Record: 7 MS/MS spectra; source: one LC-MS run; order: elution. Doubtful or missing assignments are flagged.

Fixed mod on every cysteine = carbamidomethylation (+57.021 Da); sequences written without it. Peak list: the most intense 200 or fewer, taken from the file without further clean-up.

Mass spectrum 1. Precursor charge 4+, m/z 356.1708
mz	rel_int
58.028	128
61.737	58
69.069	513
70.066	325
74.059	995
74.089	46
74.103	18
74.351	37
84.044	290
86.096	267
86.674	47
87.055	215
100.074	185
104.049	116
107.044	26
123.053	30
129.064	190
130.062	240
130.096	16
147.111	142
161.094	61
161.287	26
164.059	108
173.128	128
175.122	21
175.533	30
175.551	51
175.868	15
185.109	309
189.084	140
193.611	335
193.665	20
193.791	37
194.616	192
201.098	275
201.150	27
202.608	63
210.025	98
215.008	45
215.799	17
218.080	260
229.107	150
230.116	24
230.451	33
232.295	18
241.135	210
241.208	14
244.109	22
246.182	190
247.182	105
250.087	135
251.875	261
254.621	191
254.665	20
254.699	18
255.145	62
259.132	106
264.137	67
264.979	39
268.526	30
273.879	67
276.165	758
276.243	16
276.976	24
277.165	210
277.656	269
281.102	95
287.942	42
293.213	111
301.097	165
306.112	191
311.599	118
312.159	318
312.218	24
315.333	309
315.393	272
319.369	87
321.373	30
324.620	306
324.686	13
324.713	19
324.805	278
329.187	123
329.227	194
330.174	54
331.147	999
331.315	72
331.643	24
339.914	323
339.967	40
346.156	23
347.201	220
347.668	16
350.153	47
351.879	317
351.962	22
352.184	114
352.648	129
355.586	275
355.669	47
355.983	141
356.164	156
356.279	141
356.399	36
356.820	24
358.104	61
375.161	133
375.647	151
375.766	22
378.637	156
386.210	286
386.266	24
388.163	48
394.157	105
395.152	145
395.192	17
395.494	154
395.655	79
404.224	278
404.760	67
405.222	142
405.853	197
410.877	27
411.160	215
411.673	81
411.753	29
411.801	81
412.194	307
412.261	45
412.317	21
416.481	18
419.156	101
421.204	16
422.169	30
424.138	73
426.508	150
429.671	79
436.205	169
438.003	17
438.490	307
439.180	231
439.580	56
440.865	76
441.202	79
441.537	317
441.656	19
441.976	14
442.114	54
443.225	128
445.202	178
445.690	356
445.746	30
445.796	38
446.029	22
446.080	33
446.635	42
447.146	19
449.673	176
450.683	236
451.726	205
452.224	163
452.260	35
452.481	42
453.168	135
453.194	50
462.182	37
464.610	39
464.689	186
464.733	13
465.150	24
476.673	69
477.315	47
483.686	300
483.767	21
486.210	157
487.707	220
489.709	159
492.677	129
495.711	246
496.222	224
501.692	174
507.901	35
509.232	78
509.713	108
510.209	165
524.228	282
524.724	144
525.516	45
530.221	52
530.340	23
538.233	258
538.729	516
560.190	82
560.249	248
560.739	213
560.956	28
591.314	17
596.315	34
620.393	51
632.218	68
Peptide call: unknown
Measured neutral mass: 1420.654 Da

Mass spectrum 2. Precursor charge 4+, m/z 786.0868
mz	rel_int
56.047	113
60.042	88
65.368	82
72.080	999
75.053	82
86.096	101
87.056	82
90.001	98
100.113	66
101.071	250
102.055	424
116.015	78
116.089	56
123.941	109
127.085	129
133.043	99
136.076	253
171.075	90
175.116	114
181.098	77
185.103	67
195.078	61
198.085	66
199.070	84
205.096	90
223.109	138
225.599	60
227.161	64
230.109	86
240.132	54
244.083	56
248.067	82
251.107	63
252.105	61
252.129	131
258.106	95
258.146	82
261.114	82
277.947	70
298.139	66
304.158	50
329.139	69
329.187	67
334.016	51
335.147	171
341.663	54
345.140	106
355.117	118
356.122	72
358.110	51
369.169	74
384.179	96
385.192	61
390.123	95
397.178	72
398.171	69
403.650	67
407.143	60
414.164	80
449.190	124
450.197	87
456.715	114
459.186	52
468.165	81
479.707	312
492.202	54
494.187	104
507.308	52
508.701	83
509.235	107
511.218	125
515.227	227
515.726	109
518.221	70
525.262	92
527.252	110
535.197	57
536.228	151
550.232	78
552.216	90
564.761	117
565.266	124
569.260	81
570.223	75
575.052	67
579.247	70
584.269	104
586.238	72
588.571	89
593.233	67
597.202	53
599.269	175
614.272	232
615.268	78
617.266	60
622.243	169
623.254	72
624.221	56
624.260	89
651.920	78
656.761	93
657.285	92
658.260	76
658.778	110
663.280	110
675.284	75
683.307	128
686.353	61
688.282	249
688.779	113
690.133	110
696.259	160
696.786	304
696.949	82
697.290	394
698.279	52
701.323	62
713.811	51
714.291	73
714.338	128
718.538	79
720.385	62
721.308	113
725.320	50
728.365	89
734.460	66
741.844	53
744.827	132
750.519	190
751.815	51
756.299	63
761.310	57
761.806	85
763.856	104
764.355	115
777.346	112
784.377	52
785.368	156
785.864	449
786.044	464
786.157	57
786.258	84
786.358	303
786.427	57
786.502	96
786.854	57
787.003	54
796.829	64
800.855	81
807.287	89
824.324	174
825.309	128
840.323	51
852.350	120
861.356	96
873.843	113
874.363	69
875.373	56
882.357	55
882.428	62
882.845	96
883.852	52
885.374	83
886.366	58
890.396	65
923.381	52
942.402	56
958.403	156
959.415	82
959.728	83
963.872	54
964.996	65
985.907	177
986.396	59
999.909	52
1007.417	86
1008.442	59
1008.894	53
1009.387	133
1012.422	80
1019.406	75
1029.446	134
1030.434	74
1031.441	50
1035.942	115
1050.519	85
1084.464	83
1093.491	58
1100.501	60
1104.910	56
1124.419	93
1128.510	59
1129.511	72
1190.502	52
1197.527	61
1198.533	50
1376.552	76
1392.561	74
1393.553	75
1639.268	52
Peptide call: NPDSLSSQEAVSYQDQPK(carb)DGQQCSNCR - strong
PTMs: carbamylation on K18; Share of listed intensity explained: 34%; Measured neutral mass: 3140.318 Da
Fragment assignments: immonium V (72.08), immonium L/I (86.10), a1 (87.06), immonium Q (101.07), immonium E (102.06), immonium C(cam) (133.04), immonium Y (136.08), y1 (175.12), b2-NH3 (195.08), internal AVS-H2O (240.13), internal AVS (258.15), y2 (335.15), internal SQE (345.14), y6-H2O^2+ (403.65), b4 (414.16), y3 (449.19), internal SYQD (494.19), b5-H2O (509.24), y4-H2O (518.22), b5 (527.25), y4 (536.23), y14^3+ (588.57), b6 (614.27), b7-H2O (683.31), y11-NH3^2+ (688.28), y11-NH3^2+ isotope (688.78), y5 (696.26), y11^2+ (696.79), y11^2+ isotope (697.29), y12-H2O^2+ (751.82), y6-NH3 (807.29), y6 (824.32), y14-NH3^2+ (873.84), y14^2+ (882.36), b9 (958.40), b9 isotope (959.42), y15^2+ (963.87), y16^2+ (1007.42), y8 (1009.39), b10-NH3 (1012.42), b10 (1029.45), y9 (1124.42), b11 (1128.51), b11 isotope (1129.51), b12-H2O (1197.53), b12-H2O isotope (1198.53), y11 (1392.56), y11 isotope (1393.55)

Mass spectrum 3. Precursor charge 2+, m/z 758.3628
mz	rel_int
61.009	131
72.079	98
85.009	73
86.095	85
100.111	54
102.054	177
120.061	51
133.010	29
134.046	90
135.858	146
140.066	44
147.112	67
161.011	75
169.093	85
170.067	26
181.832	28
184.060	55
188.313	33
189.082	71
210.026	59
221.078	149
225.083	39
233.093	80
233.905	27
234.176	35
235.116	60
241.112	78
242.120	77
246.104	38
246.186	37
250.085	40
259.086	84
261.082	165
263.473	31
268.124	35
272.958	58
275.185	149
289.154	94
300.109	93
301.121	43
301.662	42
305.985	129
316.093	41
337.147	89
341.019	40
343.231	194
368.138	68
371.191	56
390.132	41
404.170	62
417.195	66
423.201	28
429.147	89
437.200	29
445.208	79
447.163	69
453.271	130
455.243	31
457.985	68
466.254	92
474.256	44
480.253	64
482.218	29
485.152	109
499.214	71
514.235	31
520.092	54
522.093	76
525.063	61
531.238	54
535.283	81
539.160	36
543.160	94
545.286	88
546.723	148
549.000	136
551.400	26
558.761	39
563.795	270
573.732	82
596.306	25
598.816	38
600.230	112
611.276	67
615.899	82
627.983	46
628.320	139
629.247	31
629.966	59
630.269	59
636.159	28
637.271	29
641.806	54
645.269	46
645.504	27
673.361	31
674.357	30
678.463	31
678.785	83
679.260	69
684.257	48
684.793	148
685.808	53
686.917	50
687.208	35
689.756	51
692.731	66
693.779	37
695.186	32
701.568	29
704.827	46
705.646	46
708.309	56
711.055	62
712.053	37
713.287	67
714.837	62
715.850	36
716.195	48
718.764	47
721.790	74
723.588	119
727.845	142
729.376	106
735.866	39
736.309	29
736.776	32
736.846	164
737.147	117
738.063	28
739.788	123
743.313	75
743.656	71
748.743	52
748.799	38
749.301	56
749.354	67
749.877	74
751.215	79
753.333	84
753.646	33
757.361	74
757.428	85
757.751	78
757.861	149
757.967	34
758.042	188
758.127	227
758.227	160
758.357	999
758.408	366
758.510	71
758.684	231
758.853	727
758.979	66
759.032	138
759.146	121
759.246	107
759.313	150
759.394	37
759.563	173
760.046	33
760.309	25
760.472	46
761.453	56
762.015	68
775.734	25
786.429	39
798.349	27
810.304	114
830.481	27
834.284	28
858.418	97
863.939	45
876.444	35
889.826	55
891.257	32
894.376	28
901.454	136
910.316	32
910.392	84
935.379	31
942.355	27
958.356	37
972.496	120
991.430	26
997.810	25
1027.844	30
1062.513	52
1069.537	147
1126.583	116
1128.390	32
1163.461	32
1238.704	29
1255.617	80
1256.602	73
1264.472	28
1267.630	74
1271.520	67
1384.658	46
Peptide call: MEEGPAS(fo)LDSGAPVK - weak; else MEEGPASLDS(fo)GAPVK - weak
The site of the modification is ambiguous.
Measured neutral mass: 1514.711 Da
Fragment assignments under the best match: immonium V (72.08), immonium L/I (86.10), immonium E (102.05), y1 (147.11), a2 (233.09), y2 (246.19), y3 (343.23), b3 (390.13), b4-H2O (429.15), y11^2+ (535.28), y12^2+ (563.80), y13^2+ (628.32), y7 (673.36), prec-H2O^2+ (749.35), prec^2+ (758.36), y8 (786.43), y9 (901.45), y10 (972.50), y11 (1069.54), y12 (1126.58), y13 (1255.62), y14 (1384.66)

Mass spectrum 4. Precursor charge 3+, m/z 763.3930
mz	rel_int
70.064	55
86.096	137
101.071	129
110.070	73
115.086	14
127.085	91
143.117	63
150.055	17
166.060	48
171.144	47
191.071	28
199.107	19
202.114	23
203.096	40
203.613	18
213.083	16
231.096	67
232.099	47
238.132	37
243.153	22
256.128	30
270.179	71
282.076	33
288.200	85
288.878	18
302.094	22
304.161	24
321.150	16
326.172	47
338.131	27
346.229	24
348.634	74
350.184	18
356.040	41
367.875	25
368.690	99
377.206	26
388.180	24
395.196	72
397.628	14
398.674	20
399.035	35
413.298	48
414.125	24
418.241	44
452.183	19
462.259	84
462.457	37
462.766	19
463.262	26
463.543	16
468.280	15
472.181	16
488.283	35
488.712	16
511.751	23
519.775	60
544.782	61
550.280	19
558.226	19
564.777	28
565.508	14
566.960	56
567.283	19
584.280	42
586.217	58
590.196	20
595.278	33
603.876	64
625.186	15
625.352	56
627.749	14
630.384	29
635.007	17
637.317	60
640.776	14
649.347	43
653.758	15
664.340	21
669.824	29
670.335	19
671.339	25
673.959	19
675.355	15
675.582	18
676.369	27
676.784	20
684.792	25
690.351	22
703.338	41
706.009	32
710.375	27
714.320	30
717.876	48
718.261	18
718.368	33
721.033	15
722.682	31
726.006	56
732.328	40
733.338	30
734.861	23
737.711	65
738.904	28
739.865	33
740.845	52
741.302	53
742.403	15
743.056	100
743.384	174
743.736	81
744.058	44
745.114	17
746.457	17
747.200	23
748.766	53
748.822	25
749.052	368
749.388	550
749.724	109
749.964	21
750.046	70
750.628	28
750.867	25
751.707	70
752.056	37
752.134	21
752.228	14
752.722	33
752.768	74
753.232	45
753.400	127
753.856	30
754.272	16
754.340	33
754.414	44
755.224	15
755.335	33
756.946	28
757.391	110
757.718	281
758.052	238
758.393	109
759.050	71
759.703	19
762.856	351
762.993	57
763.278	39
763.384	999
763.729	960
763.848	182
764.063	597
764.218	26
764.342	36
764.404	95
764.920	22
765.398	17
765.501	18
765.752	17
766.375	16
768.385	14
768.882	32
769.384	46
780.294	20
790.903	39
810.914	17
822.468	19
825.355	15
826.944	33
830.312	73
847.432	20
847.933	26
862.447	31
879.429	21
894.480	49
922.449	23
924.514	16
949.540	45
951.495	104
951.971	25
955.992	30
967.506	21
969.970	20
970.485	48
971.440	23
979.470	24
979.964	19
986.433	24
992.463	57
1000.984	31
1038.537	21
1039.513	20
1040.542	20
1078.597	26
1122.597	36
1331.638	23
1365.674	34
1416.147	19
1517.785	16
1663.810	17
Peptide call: ETINHLLEK(carb)EDGIQHAEIR - strong
PTMs: carbamylation on K9; Share of listed intensity explained: 19%; Measured neutral mass: 2287.157 Da
Fragment assignments: immonium L/I (86.10), immonium Q (101.07), immonium H (110.07), b2 (231.10), y2 (288.20), b3-H2O (326.17), y6-NH3^2+ (368.69), y6^2+ (377.21), y8^2+ (462.26), y4 (488.28), y9^2+ (519.78), y10^2+ (584.28), b5 (595.28), y5 (625.35), b6-H2O (690.35), b12-NH3^2+ (703.34), y6 (753.40), prec-H2O^3+ (757.39), prec-NH3^3+ (757.72), prec-NH3^3+ isotope (758.05), prec-NH3^3+ 2nd isotope (758.39), b13^2+ (768.39), y13^2+ (790.90), y14^2+ (847.43), y14^2+ isotope (847.93), b17-NH3^2+ (992.46), b17^2+ (1000.98), y9 (1038.54), b11 (1365.67), b13-H2O (1517.79), b14 (1663.81)

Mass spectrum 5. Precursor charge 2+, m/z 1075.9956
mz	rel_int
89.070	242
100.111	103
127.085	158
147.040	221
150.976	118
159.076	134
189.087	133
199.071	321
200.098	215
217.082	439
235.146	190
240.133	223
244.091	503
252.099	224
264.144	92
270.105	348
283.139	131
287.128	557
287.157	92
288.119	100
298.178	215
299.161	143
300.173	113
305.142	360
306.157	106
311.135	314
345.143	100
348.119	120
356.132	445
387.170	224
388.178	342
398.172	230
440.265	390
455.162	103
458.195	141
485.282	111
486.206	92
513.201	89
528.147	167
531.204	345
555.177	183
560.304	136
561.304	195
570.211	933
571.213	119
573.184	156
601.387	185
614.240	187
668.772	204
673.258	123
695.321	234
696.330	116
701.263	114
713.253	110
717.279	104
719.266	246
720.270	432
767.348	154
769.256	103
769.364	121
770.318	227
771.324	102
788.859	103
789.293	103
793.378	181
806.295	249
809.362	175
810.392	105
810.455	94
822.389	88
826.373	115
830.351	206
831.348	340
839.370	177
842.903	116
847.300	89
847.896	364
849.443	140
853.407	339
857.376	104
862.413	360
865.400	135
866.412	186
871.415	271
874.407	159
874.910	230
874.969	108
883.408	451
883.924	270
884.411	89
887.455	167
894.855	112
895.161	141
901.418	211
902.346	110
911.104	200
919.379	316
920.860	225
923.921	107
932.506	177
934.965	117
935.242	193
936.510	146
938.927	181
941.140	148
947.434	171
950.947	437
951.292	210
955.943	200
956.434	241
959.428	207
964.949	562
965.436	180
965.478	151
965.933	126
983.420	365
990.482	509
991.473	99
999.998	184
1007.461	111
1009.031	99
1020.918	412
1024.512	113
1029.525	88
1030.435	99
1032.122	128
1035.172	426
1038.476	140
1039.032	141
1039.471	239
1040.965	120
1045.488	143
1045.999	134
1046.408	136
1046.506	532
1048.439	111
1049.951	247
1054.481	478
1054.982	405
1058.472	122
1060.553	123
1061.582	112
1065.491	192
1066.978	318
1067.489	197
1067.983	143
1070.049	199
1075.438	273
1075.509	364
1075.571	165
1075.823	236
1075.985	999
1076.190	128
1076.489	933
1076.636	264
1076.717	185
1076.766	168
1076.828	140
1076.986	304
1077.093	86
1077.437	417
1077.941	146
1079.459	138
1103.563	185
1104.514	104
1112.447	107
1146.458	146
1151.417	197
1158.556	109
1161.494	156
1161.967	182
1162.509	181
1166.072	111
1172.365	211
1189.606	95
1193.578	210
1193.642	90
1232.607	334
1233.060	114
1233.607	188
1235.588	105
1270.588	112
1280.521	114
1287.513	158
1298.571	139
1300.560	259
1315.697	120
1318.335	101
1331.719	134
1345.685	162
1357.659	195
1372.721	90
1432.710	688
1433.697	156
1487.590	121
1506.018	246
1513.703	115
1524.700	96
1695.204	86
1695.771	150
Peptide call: ESAQDGMSIELHPGAK(carb)AYFG - strong
PTMs: carbamylation on K16; Share of listed intensity explained: 29%; Measured neutral mass: 2149.977 Da
Fragment assignments: a2 (189.09), b2-H2O (199.07), b2 (217.08), b3-H2O (270.11), b3 (288.12), b4-H2O (398.17), b5-H2O (513.20), b5 (531.20), b6-H2O (570.21), b6-H2O isotope (571.21), b7-H2O (701.26), b7 (719.27), b8 (806.30), b16-NH3^2+ (839.37), b16^2+ (847.90), y8 (853.41), b17-H2O^2+ (874.41), b17-NH3^2+ (874.91), b17^2+ (883.41), b9-NH3 (902.35), b9 (919.38), y17-NH3^2+ (923.92), b18-H2O^2+ (955.94), b18-NH3^2+ (956.43), y18-NH3^2+ (959.43), b18^2+ (964.95), y9 (990.48), b19^2+ (1038.48), b10 (1048.44), prec-H2O^2+ (1066.98), prec^2+ (1075.99), prec^2+ isotope (1076.49), y10 (1103.56), b11 (1161.49), y11 (1232.61), y11 isotope (1233.61), b12 (1298.57), y12 (1345.69), y13 (1432.71)

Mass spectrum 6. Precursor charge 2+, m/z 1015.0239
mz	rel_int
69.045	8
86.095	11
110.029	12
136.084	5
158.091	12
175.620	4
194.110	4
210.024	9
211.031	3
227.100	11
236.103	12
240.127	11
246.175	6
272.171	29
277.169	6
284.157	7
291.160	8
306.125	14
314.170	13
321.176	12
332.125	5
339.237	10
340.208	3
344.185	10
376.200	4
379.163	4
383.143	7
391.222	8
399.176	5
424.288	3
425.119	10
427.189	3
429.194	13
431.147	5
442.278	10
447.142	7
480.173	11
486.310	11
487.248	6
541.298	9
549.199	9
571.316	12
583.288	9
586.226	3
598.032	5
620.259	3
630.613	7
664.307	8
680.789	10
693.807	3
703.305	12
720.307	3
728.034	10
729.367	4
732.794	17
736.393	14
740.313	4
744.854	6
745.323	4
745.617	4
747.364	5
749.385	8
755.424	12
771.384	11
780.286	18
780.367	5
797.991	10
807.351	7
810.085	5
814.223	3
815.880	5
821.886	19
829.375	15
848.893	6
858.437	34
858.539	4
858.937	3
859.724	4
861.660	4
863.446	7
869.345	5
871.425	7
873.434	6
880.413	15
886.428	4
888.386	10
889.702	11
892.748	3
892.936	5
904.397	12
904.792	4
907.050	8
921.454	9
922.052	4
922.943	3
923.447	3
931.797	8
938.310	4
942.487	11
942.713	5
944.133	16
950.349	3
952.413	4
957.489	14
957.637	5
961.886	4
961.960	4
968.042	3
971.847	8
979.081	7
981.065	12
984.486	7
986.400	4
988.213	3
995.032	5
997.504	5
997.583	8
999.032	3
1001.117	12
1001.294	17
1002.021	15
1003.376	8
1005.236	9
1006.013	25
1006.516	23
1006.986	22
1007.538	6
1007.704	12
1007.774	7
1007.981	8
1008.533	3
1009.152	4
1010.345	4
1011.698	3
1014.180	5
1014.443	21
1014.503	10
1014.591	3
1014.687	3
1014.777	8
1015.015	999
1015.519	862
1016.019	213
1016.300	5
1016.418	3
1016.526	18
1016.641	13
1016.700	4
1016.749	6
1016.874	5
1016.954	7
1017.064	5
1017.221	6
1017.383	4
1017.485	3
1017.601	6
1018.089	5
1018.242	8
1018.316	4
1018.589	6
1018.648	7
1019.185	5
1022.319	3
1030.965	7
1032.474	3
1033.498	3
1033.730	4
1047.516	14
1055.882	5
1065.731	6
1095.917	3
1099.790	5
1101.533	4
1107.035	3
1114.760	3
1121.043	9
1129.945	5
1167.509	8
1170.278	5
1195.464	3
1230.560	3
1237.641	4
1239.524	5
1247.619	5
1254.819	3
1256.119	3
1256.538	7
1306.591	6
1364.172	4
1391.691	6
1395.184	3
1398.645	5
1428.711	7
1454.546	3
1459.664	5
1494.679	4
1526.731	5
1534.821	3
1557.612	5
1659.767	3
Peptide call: ALEAGVPVEEIQAIEAVPR with a calcium ion in place of two protons (+37.947 Da) (unlocalised) - very weak
Measured neutral mass: 2028.033 Da
Fragment assignments: immonium L/I (86.10), y1-NH3 (158.09), y2 (272.17), b3 (314.17), y4 (442.28), b6 (541.30), y5 (571.32), y16^2+ (858.44), y16^2+ isotope (858.94), b9 (904.40), y17^2+ (922.94), y17^2+ isotope (923.45), prec-H2O^2+ (1006.01), prec-H2O^2+ isotope (1006.52), prec^2+ (1015.02), prec^2+ isotope (1015.52), prec^2+ 2nd isotope (1016.02), prec^2+ 3rd isotope (1016.53), y12 (1391.69)

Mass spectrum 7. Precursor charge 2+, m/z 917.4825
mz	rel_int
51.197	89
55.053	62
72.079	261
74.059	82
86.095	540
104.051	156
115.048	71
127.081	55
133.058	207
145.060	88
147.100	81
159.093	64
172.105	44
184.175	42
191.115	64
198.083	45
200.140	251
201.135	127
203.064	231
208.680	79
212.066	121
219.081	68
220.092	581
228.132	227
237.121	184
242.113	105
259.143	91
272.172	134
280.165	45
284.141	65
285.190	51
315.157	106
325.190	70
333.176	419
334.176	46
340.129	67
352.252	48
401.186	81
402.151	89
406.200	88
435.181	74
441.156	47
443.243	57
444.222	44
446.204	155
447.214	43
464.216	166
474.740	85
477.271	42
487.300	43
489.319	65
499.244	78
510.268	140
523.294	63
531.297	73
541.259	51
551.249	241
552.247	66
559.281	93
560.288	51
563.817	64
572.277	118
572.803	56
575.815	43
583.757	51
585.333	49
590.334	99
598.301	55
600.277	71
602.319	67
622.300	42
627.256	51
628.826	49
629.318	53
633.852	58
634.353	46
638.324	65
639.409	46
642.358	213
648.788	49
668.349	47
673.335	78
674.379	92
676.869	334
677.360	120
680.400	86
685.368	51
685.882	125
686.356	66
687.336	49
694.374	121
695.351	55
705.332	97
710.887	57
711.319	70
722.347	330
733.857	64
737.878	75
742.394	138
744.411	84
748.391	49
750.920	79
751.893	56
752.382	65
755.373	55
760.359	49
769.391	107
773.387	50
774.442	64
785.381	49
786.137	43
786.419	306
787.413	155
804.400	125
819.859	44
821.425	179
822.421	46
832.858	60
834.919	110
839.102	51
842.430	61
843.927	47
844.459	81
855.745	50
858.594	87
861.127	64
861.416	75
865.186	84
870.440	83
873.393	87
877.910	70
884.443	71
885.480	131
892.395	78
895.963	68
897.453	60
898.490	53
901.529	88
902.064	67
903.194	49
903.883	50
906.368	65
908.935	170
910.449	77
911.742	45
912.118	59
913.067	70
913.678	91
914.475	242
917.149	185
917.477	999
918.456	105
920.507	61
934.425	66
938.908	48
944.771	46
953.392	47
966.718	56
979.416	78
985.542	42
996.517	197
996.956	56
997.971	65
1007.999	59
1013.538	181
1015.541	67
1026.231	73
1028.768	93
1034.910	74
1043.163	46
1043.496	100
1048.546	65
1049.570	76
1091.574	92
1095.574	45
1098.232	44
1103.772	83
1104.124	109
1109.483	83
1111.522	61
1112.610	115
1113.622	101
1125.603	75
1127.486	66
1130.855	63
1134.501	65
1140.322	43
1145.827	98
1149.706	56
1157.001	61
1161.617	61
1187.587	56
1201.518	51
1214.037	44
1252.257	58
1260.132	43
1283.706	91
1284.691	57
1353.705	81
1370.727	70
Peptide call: NLPNAYIQVVK(carb)SMLSN - strong
PTMs: carbamylation on K11; Share of listed intensity explained: 43%; Measured neutral mass: 1832.950 Da
Fragment assignments: immonium V (72.08), immonium L/I (86.10), immonium M (104.05), a2 (200.14), y2-NH3 (203.06), internal SM (219.08), y2 (220.09), b2 (228.13), b3 (325.19), y3 (333.18), y4-H2O (446.20), y4 (464.22), b5 (510.27), y5 (551.25), y10-NH3^2+ (572.80), b11-NH3^2+ (633.85), b11-NH3^2+ isotope (634.35), b11^2+ (642.36), b6 (673.34), b12-H2O^2+ (676.87), b12-NH3^2+ (677.36), b12^2+ (685.88), y6-NH3 (705.33), y6 (722.35), b13-H2O^2+ (742.39), b7-NH3 (769.39), b7 (786.42), y7-NH3 (804.40), y7 (821.43), y7 isotope (822.42), b8-NH3 (897.45), b8 (914.48), prec^2+ (917.48), a9 (985.54), b9-NH3 (996.52), b9 (1013.54), y9 (1048.55), b10-NH3 (1095.57), b10 (1112.61), b10 isotope (1113.62), y10 (1161.62), b11 (1283.71), b12-NH3 (1353.71), b12 (1370.73)

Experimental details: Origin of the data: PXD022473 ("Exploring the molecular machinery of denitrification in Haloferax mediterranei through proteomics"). Sample from Haloferax mediterranei ATCC 33500. Recorded for this sample: strain: R-4 (ATCC 33500); material: membrane fraction (detergent micelles); genotype: wild type; treatment: anaerobic with 50 mM nitrate (denitrifying); time: 6 days anaerobic incubation; medium: 20% salt water with 0.5% yeast extract; extract: Triton X-100 solubilised membrane proteins; method: reversed-phase peptide LC, positive ESI QTOF, Auto MS/MS. The digest was prepared with trypsin. Tandem mass spectra were obtained by CID.